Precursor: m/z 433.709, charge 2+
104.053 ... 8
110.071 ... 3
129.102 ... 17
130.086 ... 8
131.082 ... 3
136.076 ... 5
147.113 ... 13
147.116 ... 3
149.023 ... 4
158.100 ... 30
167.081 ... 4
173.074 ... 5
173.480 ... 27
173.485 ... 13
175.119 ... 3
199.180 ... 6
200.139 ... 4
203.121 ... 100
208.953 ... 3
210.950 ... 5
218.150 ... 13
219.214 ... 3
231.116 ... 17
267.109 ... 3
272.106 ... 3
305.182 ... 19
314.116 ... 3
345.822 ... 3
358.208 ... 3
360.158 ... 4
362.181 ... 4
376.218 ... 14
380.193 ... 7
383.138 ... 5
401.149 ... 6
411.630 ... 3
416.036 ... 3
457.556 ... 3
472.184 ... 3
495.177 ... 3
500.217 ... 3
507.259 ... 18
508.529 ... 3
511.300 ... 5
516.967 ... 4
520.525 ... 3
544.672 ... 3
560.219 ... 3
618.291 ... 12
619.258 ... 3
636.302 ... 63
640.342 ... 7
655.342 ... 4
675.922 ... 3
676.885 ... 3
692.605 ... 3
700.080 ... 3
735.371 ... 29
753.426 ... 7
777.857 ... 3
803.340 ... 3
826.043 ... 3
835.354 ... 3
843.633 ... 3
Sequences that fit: {"MVEMASAK": 0.99}
Formula: C35H63N9O12S2; Explained intensity: 60%; Bond coverage: 7 of 7; Organism: Chlamydomonas reinhardtii; Measured neutral mass: 865.403 Da; Stretches of unproven order: none
What each peak is: y1 at 147.113; y2 at 218.150; y3 at 305.182; y4 at 376.218; y5 at 507.259; y6 at 636.302; y7 at 735.371; b2 at 231.116; b3 at 360.158; y1-H2O at 129.102; y1-NH3 at 130.086; y2-H2O at 200.139; y4-H2O at 358.208; y6-H2O at 618.291; a2 at 203.121; immonium M at 104.053

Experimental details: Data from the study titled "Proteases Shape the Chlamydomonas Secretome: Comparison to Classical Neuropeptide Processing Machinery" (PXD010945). The sample comes from Chlamydomonas reinhardtii. Sample details: material: soluble secretome of mating gametes; extract: SDS-PAGE gel slice, tryptic digest. For digestion, trypsin was used. Fragmentation was carried out by HCD, with Orbitrap Fusion as the instrument.